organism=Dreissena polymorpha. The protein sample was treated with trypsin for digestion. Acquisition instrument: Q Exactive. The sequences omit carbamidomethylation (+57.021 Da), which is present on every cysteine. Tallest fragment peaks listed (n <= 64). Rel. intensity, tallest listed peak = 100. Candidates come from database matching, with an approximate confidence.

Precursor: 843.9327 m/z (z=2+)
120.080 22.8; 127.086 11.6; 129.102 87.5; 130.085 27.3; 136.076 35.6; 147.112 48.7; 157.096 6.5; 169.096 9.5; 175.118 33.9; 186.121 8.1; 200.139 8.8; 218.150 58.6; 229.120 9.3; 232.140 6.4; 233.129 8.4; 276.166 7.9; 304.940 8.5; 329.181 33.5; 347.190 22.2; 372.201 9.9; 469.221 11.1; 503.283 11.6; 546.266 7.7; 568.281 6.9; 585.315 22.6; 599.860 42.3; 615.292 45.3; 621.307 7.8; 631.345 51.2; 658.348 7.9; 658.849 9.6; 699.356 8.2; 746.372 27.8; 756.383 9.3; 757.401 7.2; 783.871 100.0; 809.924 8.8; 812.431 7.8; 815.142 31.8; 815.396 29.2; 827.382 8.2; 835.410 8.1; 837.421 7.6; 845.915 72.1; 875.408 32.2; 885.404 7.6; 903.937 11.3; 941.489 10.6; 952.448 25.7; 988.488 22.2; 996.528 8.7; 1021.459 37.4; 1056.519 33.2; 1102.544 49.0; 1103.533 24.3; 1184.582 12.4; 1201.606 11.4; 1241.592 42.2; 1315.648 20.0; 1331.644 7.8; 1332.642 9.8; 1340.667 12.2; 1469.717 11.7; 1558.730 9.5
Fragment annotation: 147.112 = y1 +K | 218.150 = y2 +A | 347.190 = y3 +E | 503.283 = y5 +GV | 631.345 = y7 +GA | 746.372 = y8 +D | 875.408 = y9 +E | 988.488 = y10 +I | 1102.544 = y11 +N | 1201.606 = y12 +V | 1315.648 = y13 +N | 1558.730 = y15 +GW | 186.121 = b2 +KG | 372.201 = b3 +W | 585.315 = b5 +NV | 699.356 = b6 +N | 812.431 = b7 +I | 941.489 = b8 +E | 1056.519 = b9 +D | 1184.582 = b11 +GA | 1241.592 = b12 +G | 621.307 = b12++ | 1340.667 = b13 +V | 1469.717 = b14 +E | 129.102 = y1-H2O | 130.085 = y1-NH3 | 200.139 = y2-H2O | 329.181 = y3-H2O | 169.096 = b2-NH3 | 469.221 = b4-NH3 | 568.281 = b5-NH3 | 835.410 = p-NH3++ | 157.096 = internal GV | 229.120 = internal VE
Putative peptide: KGWNVNIEDGAGVEAK
Confidence: 90%
Not ruled out: none in contention
Share of listed intensity explained: 54%
Cleavages seen: 14 of 15
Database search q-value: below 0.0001
Protein: proton-translocating NAD(P)(+) transhydrogenase (DPMN_021025, A0A9D4NLI1)
Location: 83-98
Protein's organism: Dreissena polymorpha
Precursor neutral mass: 1685.851 Da